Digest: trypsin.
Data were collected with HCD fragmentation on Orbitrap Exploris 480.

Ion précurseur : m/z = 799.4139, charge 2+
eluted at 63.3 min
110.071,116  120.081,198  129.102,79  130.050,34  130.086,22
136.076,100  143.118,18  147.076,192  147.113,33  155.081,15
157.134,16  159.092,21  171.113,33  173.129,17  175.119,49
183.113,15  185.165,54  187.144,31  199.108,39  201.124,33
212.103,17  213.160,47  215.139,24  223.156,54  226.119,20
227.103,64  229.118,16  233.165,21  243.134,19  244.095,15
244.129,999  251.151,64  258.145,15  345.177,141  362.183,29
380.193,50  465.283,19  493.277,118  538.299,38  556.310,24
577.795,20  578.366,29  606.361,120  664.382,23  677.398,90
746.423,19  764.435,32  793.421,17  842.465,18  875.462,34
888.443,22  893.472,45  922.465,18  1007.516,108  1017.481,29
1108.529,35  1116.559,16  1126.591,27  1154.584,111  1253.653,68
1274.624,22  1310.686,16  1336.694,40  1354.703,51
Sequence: HIELIASENFVTPQ
Confidence: very high, 99%
Not ruled out: n/a
PTMs: none | Formula: C72H112N18O23 | Error: -1.0 ppm | Bond coverage: 12 of 13 | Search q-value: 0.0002 | Precursor neutral mass: 1596.813 Da | Stretches of unproven order: H1-I2
Identified fragments: y2 = 244.129, imm. F = 120.081, y1 = 147.076, y3 = 345.177, b5 = 606.361, b4 = 493.277, imm. H = 110.071, b10 = 1154.584, b9 = 1007.516, b6 = 677.398, b11 = 1253.653, y2-NH3 = 227.103, b2 = 251.151, a2 = 223.156, b12 = 1354.703, b3 = 380.193, b8 = 893.472, b12-H2O = 1336.694, internal TP = 199.108, y1-NH3 = 130.050, b8-H2O = 875.462, internal TP-CO = 171.113, internal VT = 201.124, b7 = 764.435, a5 = 578.366, b3-H2O = 362.183, a10 = 1126.591, internal IE-CO = 215.139, b10++ = 577.795, y2-H2O = 226.119, a4 = 465.283, internal IE = 243.134, b7-H2O = 746.423, internal VT-CO = 173.129, internal VT-H2O = 183.113, internal EN = 244.095